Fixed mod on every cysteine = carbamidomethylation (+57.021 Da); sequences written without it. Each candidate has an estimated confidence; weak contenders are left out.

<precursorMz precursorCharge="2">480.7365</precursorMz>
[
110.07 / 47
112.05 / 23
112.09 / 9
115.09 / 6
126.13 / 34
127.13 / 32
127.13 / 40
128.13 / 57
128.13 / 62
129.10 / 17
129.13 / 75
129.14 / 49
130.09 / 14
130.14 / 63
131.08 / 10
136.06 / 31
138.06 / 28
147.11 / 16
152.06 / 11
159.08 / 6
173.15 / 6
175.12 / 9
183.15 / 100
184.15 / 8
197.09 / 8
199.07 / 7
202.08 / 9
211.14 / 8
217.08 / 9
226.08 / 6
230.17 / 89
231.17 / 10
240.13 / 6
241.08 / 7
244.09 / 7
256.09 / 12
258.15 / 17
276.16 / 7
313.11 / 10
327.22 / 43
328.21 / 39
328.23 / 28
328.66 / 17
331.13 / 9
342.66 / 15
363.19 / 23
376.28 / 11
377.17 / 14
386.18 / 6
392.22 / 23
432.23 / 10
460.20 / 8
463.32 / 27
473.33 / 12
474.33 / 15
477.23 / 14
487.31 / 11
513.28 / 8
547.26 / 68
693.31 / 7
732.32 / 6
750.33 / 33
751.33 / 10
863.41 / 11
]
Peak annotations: none made
What it could be: unknown

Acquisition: The sample comes from Mus musculus. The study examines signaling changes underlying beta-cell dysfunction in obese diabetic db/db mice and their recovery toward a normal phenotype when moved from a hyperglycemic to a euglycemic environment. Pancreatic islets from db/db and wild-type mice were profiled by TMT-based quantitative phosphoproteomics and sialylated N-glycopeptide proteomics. Experimental condition: strain: C57BL/6J; material: pancreatic islets. Fragment m/z values are accurate only to about 0.5.